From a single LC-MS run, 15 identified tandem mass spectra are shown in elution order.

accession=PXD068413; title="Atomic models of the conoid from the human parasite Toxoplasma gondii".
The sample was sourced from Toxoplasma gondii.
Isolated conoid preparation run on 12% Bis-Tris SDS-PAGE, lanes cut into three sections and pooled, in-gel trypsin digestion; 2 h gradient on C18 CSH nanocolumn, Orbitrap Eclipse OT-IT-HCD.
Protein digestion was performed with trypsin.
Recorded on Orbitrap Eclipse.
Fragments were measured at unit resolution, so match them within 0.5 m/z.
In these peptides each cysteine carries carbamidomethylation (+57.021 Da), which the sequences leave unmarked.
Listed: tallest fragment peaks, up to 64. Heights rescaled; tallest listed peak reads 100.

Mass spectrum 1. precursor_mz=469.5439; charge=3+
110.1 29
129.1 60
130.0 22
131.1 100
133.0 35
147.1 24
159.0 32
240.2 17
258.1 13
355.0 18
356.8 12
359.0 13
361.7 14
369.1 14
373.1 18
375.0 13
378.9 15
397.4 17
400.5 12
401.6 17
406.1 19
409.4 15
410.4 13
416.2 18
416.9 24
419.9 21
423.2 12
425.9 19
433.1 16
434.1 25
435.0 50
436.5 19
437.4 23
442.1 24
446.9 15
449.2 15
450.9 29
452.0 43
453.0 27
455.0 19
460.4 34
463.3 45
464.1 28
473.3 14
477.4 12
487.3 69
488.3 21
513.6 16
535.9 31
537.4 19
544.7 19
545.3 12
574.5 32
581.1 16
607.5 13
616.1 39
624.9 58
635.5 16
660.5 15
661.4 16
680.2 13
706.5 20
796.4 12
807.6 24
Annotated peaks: y1 +K at 147.1 | y3 +CQ at 435.0 | y5 +TV at 635.5 | y6 +A at 706.5 | y7 +T at 807.6 | y10++ +SGH at 544.7 | y11++ +C at 624.9 | y12++ +A at 660.5 | b2 +SA at 159.0 | b4 +CS at 406.1 | b5 +G at 463.3 | b9++ at 437.4 | y1-H2O at 129.1 | a2 at 131.1 | H immonium at 110.1
Call: SACSGHTATVCQK
Confidence in the match: 99%
Molecular formula: C54H91N19O21S2
Matched intensity: 35%
Species: Toxoplasma gondii

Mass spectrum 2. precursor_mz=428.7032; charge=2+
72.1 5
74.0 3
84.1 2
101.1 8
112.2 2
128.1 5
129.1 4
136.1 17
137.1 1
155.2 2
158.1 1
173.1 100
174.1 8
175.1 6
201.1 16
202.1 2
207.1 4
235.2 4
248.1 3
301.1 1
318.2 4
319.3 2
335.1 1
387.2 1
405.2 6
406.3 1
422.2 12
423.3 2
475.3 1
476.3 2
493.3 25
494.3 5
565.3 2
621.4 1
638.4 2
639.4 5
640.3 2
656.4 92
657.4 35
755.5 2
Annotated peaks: y3 +SCR at 422.2 | y4 +A at 493.3 | y5 +Y at 656.4 | b2 +TV at 201.1 | y2-NH3 at 318.2 | y3-NH3 at 405.2 | y5-NH3 at 639.4 | a1 at 74.0 | a2 at 173.1 | V immonium at 72.1 | Y immonium at 136.1 | y3-NH3 iso1 at 406.3 | y3 iso1 at 423.3 | y5-NH3 iso1 at 640.3 | y5 iso1 at 657.4
Call: TVYASCR
Confidence in the match: 99%
Molecular formula: C35H57N11O12S
Matched intensity: 82%
Species: Toxoplasma gondii

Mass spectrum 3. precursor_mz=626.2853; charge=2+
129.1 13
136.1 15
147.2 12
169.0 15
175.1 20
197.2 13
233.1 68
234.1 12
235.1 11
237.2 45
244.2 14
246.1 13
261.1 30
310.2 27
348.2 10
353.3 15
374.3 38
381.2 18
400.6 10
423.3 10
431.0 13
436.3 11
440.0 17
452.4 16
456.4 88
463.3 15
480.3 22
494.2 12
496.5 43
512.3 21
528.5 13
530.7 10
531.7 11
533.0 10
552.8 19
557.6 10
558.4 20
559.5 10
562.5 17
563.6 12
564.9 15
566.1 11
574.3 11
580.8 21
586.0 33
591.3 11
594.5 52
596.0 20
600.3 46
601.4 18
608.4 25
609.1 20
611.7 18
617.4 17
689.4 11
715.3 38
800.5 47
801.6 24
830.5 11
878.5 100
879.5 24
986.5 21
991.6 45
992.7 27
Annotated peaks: y1 +R at 175.1 | y3 +CQ at 463.3 | y4 +H at 600.3 | y5 +D at 715.3 | y6 +Y at 878.5 | y6++ at 440.0 | y7 +I at 991.6 | y7++ at 496.5 | y8++ +L at 552.8 | b2 +M[Oxidation]L at 261.1 | b3 +I at 374.3 | a2 at 233.1 | p-H2O++ at 617.4 | Y immonium at 136.1 | y4 iso1 at 601.4 | y6 iso1 at 879.5 | y7 iso1 at 992.7
Call: M[Oxidation]LIYDHCQR
Confidence in the match: 99%
Molecular formula: C52H82N16O16S2
Matched intensity: 40%
Species: Toxoplasma gondii

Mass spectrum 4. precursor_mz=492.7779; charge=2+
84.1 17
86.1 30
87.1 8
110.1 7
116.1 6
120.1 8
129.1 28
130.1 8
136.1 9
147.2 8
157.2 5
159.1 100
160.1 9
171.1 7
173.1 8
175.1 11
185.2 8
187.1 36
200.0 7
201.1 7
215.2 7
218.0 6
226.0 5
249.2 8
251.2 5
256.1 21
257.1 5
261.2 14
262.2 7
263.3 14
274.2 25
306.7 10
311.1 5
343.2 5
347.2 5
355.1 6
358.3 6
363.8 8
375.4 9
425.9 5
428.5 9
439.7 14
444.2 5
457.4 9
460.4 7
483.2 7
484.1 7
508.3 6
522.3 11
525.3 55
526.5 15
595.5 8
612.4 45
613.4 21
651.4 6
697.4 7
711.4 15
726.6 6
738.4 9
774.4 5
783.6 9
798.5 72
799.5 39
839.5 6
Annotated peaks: y1 +R at 175.1 | y5 at 525.3 | y5++ at 263.3 | y6 +S at 612.4 | y6++ at 306.7 | y8 +SV at 798.5 | b2 +SV at 187.1 | b5 +SVS at 460.4 | y1-H2O at 157.2 | y5-NH3 at 508.3 | b3-H2O at 256.1 | b4-H2O at 355.1 | a2 at 159.1 | b3 or y2 at 274.2 | y7 or b8 at 711.4 | y5 iso1 at 526.5 | y6 iso1 at 613.4 | y8 iso1 at 799.5
Call: SVSVSPGPVR
Confidence in the match: 99%
Molecular formula: C42H73N13O14
Matched intensity: 56%
Species: Toxoplasma gondii

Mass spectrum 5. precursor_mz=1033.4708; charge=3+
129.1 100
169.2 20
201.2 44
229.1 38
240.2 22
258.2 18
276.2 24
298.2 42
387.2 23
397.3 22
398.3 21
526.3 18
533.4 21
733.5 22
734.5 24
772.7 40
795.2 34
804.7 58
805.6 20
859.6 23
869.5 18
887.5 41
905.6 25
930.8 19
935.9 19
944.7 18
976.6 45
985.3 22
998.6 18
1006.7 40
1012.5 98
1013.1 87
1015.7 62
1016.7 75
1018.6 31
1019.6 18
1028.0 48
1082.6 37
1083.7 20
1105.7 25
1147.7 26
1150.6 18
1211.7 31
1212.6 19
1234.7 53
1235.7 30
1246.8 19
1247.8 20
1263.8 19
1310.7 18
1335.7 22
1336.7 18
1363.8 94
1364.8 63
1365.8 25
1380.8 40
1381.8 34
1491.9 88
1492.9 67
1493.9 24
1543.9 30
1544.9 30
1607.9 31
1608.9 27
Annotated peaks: y2 +EK at 276.2 | y4 +KE at 533.4 | y9 at 1082.6 | y10 +E at 1211.7 | y11 +V at 1310.7 | y14 +PAE at 1607.9 | y14++ at 804.7 | b2 +EV at 229.1 | b8 at 976.6 | b9 +E at 1105.7 | b10 +E at 1234.7 | b11 +E at 1363.8 | b12 +K at 1491.9 | b13++ +P at 795.2 | b16++ +AEV at 944.7 | y3-H2O at 387.2 | y15-H2O++ at 859.6 | a2 at 201.2 | a11 at 1335.7 | y9 iso1 at 1083.7 | y10 iso1 at 1212.6 | b10 iso1 at 1235.7 | b11 iso1 at 1364.8 | b12 iso1 at 1492.9 | y14 iso1 at 1608.9
Call: EVLAYREDEEEKPAEVEGESEM[Oxidation]KEEK
Confidence in the match: 90%
Molecular formula: C129H204N32O54S
Matched intensity: 42%
Species: Toxoplasma gondii

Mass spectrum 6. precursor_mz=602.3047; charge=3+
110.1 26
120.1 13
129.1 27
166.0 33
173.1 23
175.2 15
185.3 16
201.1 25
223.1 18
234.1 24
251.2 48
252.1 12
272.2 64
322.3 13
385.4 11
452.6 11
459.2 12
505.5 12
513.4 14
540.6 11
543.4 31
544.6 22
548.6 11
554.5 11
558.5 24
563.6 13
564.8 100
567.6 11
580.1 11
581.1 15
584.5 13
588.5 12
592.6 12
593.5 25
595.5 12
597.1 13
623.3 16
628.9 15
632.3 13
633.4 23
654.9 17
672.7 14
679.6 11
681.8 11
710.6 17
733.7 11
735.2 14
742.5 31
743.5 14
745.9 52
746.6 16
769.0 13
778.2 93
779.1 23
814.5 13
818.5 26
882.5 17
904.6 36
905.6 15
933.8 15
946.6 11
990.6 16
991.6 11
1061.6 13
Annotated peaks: y1 +R at 175.2 | y4 +NVA at 459.2 | y5 +E at 588.5 | y6 +M[Oxidation] at 735.2 | y7 +F at 882.5 | y9++ +DK at 563.6 | y13++ at 742.5 | y14++ +A at 778.2 | y15+++ +H at 564.8 | b2 +IH at 251.2 | b3 +A at 322.3 | a2 at 223.1 | H immonium at 110.1 | F immonium at 120.1
Call: IHAGSLTDKFM[Oxidation]ENVAR
Confidence in the match: 99%
Molecular formula: C77H125N23O25S
Matched intensity: 32%
Species: Toxoplasma gondii

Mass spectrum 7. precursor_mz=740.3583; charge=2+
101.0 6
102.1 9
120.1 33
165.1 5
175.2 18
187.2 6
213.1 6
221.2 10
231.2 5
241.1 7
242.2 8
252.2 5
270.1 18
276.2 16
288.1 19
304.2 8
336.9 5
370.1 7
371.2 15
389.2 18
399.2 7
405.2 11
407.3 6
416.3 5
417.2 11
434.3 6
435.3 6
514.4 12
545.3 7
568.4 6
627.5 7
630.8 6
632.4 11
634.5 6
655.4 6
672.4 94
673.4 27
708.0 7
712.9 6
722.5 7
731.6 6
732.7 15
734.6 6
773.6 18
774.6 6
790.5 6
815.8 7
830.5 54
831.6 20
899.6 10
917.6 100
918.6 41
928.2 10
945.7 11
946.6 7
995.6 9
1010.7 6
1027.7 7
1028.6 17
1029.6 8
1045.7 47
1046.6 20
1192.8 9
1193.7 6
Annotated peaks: y1 +R at 175.2 | y2 +E at 304.2 | y3 +T at 405.2 | y6 +PGL at 672.4 | y7 +T at 773.6 | y8 +G at 830.5 | y9 +S at 917.6 | y10 +Q at 1045.7 | y11 +F at 1192.8 | b2 +EG at 187.2 | b3 +T at 288.1 | b4 +F at 435.3 | y6-NH3 at 655.4 | y9-H2O at 899.6 | y10-H2O at 1027.7 | y10-NH3 at 1028.6 | y10-H2O++ at 514.4 | b3-H2O at 270.1 | b4-H2O at 417.2 | b5-H2O at 545.3 | b6-H2O at 632.4 | b8-H2O at 790.5 | a1 at 102.1 | a4 at 407.3 | p-H2O++ at 731.6 | F immonium at 120.1 | y6 iso1 at 673.4 | y7 iso1 at 774.6 | y8 iso1 at 831.6 | y9 iso1 at 918.6 | y10-NH3 iso1 at 1029.6 | y10 iso1 at 1046.6 | y11 iso1 at 1193.7
Call: EGTFQSGTPGLTER
Confidence in the match: 99%
Molecular formula: C62H98N18O24
Matched intensity: 73%
Species: Toxoplasma gondii

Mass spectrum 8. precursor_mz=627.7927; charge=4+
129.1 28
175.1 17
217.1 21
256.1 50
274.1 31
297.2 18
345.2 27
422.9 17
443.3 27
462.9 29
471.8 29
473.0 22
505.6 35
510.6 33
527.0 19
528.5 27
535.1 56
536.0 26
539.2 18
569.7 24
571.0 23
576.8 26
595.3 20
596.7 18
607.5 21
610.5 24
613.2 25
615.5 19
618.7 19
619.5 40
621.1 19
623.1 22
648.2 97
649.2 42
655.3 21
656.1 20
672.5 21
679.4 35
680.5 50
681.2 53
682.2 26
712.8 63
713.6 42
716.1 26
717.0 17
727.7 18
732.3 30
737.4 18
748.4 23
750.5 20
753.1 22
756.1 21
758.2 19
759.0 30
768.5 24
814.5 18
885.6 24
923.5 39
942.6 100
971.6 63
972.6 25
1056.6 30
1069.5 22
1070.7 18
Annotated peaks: y1 +R at 175.1 | y6 at 748.4 | y7 +H at 885.6 | y7++ at 443.3 | y9 +PS at 1069.5 | y10++ +A at 571.0 | y12++ +GC at 679.4 | y13++ +F at 753.1 | y17++ at 971.6 | y17+++ at 648.2 | y18+++ +P at 680.5 | y19+++ +P at 712.8 | b3 +GSE at 274.1 | b3-H2O at 256.1 | a4 at 345.2 | y9 iso1 at 1070.7
Call: GSEVPPPPKDFGCAPSHSEEVER
Confidence in the match: 99%
Molecular formula: C107H162N30O38S
Matched intensity: 31%
Species: Toxoplasma gondii

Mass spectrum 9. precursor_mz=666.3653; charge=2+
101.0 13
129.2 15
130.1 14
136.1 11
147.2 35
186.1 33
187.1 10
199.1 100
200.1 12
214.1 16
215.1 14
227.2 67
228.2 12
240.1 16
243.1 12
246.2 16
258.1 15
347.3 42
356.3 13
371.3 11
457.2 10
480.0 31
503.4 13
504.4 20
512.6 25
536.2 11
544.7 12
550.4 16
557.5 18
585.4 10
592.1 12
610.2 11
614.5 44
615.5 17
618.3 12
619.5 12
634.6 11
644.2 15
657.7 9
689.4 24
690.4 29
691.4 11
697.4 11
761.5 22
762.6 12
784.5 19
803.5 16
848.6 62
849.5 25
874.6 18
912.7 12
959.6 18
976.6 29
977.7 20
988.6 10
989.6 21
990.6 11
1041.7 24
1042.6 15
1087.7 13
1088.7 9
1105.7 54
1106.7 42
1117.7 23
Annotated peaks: y1 +K at 147.2 | y2 +V at 246.2 | y3 +T at 347.3 | y5 +PI at 557.5 | y6 +G at 614.5 | y7 +M[Oxidation] at 761.5 | y8 +S at 848.6 | y9 +Q at 976.6 | y10 +E at 1105.7 | b2 +IL at 227.2 | b3 +E at 356.3 | y1-H2O at 129.2 | y9-H2O++ at 480.0 | a2 at 199.1 | a6 at 690.4 | p-H2O++ at 657.7 | y6 iso1 at 615.5 | y7 iso1 at 762.6 | y8 iso1 at 849.5 | y9 iso1 at 977.7 | y10 iso1 at 1106.7
Call: ILEQSM[Oxidation]GPITVK
Confidence in the match: 99%
Molecular formula: C58H102N14O19S
Matched intensity: 53%
Species: Toxoplasma gondii

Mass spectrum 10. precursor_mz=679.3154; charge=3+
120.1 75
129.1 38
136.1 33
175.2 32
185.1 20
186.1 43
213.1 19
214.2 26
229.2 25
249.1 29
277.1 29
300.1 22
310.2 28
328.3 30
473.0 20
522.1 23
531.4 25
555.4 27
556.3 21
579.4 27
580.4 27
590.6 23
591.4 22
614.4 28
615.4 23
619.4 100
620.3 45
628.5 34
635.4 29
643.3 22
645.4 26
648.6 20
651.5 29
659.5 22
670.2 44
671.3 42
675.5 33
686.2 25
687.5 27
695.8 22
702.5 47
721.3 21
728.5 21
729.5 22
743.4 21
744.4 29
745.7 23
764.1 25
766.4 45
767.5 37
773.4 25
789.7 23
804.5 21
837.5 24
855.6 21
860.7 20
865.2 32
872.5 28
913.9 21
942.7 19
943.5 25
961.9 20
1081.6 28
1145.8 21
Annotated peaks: y4 at 522.1 | y5 +P at 619.4 | y6 +F at 766.4 | y7 +A at 837.5 | y9 +DE at 1081.6 | y11++ +VD at 648.6 | b3 +AGG at 186.1 | b5 +AA at 328.3 | y2-NH3 at 277.1 | b8-H2O at 579.4 | a4 at 229.2 | b2 or y1-H2O at 129.1 | b5-H2O or y5++ at 310.2 | F immonium at 120.1 | y5 iso1 at 620.3
Call: AGGAAPATGSVDDEAFPDLM[Oxidation]K
Confidence in the match: 90%
Molecular formula: C86H134N22O33S
Matched intensity: 31%
Species: Toxoplasma gondii

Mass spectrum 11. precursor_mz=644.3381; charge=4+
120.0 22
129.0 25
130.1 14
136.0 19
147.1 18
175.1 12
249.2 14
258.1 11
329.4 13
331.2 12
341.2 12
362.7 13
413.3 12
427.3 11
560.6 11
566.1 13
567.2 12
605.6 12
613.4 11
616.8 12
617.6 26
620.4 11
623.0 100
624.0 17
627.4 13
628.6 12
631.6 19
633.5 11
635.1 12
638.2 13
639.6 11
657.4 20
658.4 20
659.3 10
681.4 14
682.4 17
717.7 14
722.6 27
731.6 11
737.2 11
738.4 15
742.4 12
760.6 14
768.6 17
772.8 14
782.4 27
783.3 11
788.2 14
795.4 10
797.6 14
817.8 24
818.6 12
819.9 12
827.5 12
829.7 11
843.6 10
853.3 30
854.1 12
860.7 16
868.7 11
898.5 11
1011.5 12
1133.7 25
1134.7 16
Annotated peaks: y6 at 795.4 | y9 +PLQ at 1133.7 | y12++ +TAK at 717.7 | b2 +SS at 175.1 | b8 at 742.4 | b14++ at 657.4 | y2-NH3 at 258.1 | y1 or a2 at 147.1 | y15++ or b9-NH3 at 853.3 | F immonium at 120.0 | y9 iso1 at 1134.7
Call: SSGHSGTQQAAETAKPLQFFLLQK
Confidence in the match: 90%
Molecular formula: C114H180N32O36
Matched intensity: 18%
Species: Toxoplasma gondii

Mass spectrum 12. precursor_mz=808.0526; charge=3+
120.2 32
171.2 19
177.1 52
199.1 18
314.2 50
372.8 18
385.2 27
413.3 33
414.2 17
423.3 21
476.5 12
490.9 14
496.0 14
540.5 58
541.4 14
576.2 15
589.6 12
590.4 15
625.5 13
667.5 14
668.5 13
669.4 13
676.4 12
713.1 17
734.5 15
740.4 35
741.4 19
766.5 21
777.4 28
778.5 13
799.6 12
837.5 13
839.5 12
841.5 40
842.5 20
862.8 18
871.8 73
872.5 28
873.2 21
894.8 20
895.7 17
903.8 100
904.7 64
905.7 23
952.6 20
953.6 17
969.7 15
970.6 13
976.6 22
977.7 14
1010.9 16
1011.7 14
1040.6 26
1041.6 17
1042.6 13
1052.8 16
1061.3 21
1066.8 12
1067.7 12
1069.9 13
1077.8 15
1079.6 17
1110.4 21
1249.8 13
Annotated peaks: y6 at 740.4 | y7 +T at 841.5 | y8 +Q at 969.7 | y9 +A at 1040.6 | y16++ at 903.8 | y18++ +DV at 1010.9 | y19++ +T at 1061.3 | b4-H2O at 385.2 | a2 at 177.1 | F immonium at 120.2 | y6 iso1 at 741.4 | y7 iso1 at 842.5 | y9 iso1 at 1041.6
Call: GFPTDVPPHTYAVAQTAM[Oxidation]DM[Oxidation]LK
Confidence in the match: 90%
Molecular formula: C107H164N26O34S2
Matched intensity: 29%
Species: Toxoplasma gondii

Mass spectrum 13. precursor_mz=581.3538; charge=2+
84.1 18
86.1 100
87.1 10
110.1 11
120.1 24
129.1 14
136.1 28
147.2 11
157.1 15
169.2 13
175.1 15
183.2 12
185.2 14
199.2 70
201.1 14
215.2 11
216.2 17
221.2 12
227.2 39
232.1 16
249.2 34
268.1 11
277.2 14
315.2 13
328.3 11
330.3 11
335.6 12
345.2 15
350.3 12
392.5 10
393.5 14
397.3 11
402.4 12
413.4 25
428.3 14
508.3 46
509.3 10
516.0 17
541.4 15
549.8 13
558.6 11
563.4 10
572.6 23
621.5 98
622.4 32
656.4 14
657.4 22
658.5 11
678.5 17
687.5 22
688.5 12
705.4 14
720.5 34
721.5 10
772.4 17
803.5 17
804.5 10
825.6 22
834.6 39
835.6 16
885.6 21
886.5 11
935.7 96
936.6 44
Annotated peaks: y1 +R at 175.1 | y2 +G at 232.1 | y3 +I at 345.2 | y4 +Y at 508.3 | y5 +L at 621.5 | y6 +V at 720.5 | y7 +N at 834.6 | y8 +T at 935.7 | b2 +LL at 227.2 | b3 +T at 328.3 | b5 +NV at 541.4 | y2-NH3 at 215.2 | a2 at 199.2 | p-H2O++ at 572.6 | Y immonium at 136.1 | y4 iso1 at 509.3 | y5 iso1 at 622.4 | y6 iso1 at 721.5 | y7 iso1 at 835.6 | y8 iso1 at 936.6
Call: LLTNVLYIGR
Confidence in the match: 99%
Molecular formula: C54H92N14O14
Matched intensity: 48%
Species: Toxoplasma gondii

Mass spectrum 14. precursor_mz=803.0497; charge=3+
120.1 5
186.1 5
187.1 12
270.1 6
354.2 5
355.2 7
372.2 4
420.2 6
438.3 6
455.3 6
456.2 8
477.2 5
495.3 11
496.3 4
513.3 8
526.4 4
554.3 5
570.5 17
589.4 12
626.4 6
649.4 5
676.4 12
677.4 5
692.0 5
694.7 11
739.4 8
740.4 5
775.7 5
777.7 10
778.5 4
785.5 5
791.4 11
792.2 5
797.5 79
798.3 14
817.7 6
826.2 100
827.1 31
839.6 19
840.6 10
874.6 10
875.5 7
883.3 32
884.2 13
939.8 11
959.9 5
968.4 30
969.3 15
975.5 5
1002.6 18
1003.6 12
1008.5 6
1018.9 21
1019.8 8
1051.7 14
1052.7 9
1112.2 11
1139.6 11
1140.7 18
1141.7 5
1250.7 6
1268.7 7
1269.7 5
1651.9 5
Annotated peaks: y5 at 589.4 | y6 +S at 676.4 | y7 +Y at 839.6 | y8 +Y at 1002.6 | y13++ at 777.7 | y14++ +P at 826.2 | y15++ +N at 883.3 | y16++ +L at 939.8 | y17++ +G at 968.4 | y18++ +T at 1018.9 | b2 +QG at 186.1 | b4 +GE at 372.2 | b4-H2O at 354.2 | b4-NH3 at 355.2 | b6-NH3 at 513.3 | b8-H2O at 739.4 | b11-H2O at 1008.5 | b5-NH3 or b10++ at 456.2 | b12++ or y9++ at 570.5 | b14-H2O++ or b14-NH3++ at 694.7 | y9 or b12 at 1139.6 | p-H2O+++ at 797.5 | F immonium at 120.1 | y6 iso1 at 677.4 | y7 iso1 at 840.6 | y8 iso1 at 1003.6
Call: QGGETGLNPGDIEHYYSPLFGR
Confidence in the match: 99%
Molecular formula: C107H155N29O35
Matched intensity: 60%
Species: Toxoplasma gondii

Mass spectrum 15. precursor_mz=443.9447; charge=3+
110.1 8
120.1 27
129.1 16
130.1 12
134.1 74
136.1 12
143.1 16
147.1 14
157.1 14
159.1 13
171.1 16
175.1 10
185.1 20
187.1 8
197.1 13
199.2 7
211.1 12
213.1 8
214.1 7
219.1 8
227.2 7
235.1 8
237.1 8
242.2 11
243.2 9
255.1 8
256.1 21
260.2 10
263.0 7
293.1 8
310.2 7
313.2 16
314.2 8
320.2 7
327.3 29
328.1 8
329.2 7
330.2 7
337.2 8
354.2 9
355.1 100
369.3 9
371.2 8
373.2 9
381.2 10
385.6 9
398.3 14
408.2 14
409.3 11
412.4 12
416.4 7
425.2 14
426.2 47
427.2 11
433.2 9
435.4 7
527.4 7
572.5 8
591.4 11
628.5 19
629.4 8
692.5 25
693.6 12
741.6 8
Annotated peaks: y1 +K at 147.1 | y2 +L at 260.2 | y3 +L at 373.2 | y3++ at 187.1 | y5 +M[Oxidation]A at 591.4 | y6 +T at 692.5 | b2 +VA at 171.1 | b4 +AL at 355.1 | b5 +A at 426.2 | y1-H2O at 129.1 | b4-H2O at 337.2 | a2 at 143.1 | a4 at 327.3 | a5 at 398.3 | b3 or y2-H2O at 242.2 | b5 iso1 at 427.2 | y6 iso1 at 693.6
Call: VAALAVLTM[Oxidation]ALLK
Confidence in the match: 99%
Molecular formula: C61H112N14O16S
Matched intensity: 39%
Species: Toxoplasma gondii